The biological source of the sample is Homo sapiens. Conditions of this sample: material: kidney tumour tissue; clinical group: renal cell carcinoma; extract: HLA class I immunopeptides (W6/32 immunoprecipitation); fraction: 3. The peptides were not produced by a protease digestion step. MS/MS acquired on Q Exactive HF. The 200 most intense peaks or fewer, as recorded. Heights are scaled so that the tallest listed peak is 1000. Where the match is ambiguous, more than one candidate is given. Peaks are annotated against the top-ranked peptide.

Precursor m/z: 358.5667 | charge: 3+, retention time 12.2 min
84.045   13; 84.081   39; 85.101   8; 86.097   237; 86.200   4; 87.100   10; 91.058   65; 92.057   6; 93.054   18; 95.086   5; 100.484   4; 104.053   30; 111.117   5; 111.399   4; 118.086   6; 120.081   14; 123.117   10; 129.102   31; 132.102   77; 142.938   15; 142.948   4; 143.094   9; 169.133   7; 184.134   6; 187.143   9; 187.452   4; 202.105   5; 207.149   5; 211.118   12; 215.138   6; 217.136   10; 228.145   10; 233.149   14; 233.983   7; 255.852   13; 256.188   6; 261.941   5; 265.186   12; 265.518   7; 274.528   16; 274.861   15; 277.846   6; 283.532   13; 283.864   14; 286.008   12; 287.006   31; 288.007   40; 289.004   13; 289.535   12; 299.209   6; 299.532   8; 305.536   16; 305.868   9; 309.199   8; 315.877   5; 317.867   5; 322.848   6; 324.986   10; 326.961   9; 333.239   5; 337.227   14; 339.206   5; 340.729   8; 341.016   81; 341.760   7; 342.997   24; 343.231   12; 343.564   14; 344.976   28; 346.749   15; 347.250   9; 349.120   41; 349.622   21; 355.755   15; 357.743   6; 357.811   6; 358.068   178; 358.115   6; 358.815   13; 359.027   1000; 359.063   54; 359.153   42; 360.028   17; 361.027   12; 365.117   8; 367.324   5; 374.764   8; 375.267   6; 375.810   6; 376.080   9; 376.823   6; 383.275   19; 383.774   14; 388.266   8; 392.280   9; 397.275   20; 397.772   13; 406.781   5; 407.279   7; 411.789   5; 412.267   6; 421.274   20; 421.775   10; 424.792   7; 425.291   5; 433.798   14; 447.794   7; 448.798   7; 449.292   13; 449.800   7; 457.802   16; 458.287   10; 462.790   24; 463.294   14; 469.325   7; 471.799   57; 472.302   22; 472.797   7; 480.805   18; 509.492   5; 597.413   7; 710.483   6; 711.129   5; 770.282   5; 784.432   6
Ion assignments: 84.081 is imm K-NH3, 86.097 is imm L/I, 87.100 is imm L/I isotope, 104.053 is imm M, 132.102 is y1, 211.118 is b2-NH3, 215.138 is y2-H2O, 228.145 is b2, 233.149 is y2, 299.209 is b5^2+, 346.749 is b6-H2O^2+, 347.250 is b6-H2O^2+ isotope, 355.755 is b6^2+, 412.267 is b7-H2O^2+, 421.274 is b7^2+, 421.775 is b7^2+ isotope, 462.790 is b8-H2O^2+, 463.294 is b8-H2O^2+ isotope, 469.325 is b4, 471.799 is b8^2+, 472.302 is b8^2+ isotope, 597.413 is b5
Likeliest peptide: ARLKKLMTI (0.98)
Formula: C48H92N14O11S; Calculated monoisotopic mass: 1072.6791 Da; Cleavages seen: 6 of 8; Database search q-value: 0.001; Precursor neutral mass: 1072.678 Da; Order taken from the database: A1-R2, L3-K4